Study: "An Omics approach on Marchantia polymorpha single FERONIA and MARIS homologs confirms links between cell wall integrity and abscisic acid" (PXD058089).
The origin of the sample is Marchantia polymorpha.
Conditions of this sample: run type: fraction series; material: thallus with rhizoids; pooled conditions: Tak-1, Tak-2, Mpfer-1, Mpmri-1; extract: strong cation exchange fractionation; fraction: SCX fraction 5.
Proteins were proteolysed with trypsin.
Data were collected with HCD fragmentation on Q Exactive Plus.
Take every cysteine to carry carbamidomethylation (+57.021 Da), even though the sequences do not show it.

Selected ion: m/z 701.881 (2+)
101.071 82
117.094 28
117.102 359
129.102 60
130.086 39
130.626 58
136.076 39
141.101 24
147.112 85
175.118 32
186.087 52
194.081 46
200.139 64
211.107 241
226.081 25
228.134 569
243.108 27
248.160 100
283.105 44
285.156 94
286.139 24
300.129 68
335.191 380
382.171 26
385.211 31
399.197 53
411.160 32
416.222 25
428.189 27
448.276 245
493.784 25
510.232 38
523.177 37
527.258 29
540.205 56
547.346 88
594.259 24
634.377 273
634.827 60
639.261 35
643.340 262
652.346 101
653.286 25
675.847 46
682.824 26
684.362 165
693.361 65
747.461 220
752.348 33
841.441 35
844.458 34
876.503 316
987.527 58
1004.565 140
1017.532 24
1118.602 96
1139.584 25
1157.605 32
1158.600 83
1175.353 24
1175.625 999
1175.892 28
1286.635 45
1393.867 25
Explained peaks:
- y11, 1175.625
- b2, 228.134
- y3, 335.191
- y8, 876.503
- y6, 634.377
- y12-H2O++, 643.340
- y4, 448.276
- b2-NH3, 211.107
- y7, 747.461
- y9, 1004.565
- y12++, 652.346
- y2, 248.160
- y10, 1118.602
- b3, 285.156
- y5, 547.346
- y1, 147.112
- y11-NH3, 1158.600
- imm. Q, 101.071
- int QGN, 300.129
- p-NH3++, 693.361
- a2, 200.139
- y1-H2O, 129.102
- y9-NH3, 987.527
- b4, 399.197
- int QG, 186.087
- y1-NH3, 130.086
- b5-NH3, 510.232
- y11-H2O, 1157.605
- b5, 527.258
- int NQ, 243.108
- int QGNQ, 428.189
- b4-NH3, 382.171
- y9-H2O++, 493.784
Suggested sequence: VQGNQELSVISTK
Confidence: secure, 99%
Modified residues: none; Calculated mass: 1401.7464 Da; Matched intensity: 77%; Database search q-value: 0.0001; Observed mass: 1401.747 Da